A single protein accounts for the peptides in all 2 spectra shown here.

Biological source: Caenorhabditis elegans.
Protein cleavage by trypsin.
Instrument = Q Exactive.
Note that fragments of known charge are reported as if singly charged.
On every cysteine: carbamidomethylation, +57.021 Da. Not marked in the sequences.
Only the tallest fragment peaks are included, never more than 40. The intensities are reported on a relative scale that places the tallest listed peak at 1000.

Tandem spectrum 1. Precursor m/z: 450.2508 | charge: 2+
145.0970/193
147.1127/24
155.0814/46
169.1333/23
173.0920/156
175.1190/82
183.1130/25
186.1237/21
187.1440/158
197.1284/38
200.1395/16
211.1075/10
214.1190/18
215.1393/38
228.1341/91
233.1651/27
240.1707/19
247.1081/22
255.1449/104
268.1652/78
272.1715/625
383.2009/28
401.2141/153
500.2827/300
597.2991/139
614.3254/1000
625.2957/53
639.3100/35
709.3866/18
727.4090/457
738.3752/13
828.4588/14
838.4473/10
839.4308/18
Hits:
- ATINVEPR (0.99)
Annotated peaks:
a2+	145.10
b2-H2O+	155.08
b2+	173.09
y1+	175.12
int. NV-CO	186.12
int. TI-CO	187.14
int. TI-H2O	197.13
int. IN-CO	200.14
int. NV	214.12
int. TI	215.14
int. IN	228.13
y2-NH3+	255.14
b3-H2O+	268.17
y2+	272.17
y3-H2O+	383.20
y3+	401.21
y4+	500.28
y5-NH3+	597.30
y5+	614.33
y6+	727.41
y7+	828.46

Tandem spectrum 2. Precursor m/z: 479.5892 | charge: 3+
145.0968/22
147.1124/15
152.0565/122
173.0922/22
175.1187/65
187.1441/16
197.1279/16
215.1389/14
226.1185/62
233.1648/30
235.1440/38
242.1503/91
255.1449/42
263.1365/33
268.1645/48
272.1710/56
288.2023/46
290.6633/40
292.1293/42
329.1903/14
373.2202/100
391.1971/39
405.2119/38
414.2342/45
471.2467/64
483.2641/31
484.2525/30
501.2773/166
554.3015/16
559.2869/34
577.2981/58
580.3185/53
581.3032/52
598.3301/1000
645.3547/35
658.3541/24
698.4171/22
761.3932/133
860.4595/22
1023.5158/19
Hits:
- ATIQYVYPQTPR (0.99)
Annotated peaks:
a2+	145.10
b2+	173.09
y1+	175.12
int. TI-CO	187.14
int. TI-H2O	197.13
int. TI	215.14
int. PQ	226.12
int. YV-CO	235.14
int. IQ	242.15
y2-NH3+	255.14
int. YV	263.14
b3-H2O+	268.16
y2+	272.17
y5-H2O++	290.66
int. QY	292.13
y3+	373.22
int. QYV	391.20
int. IQY	405.21
b4+	414.23
y4-H2O+	483.26
y4-NH3+	484.25
y4+	501.28
b5-H2O+	559.29
b5+	577.30
y5-H2O+	580.32
y5-NH3+	581.30
y5+	598.33
b6-H2O+	658.35
y6+	761.39
y7+	860.46
y8+	1023.52

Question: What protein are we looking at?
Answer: Vitellogenin-6 (vit-6, P18948).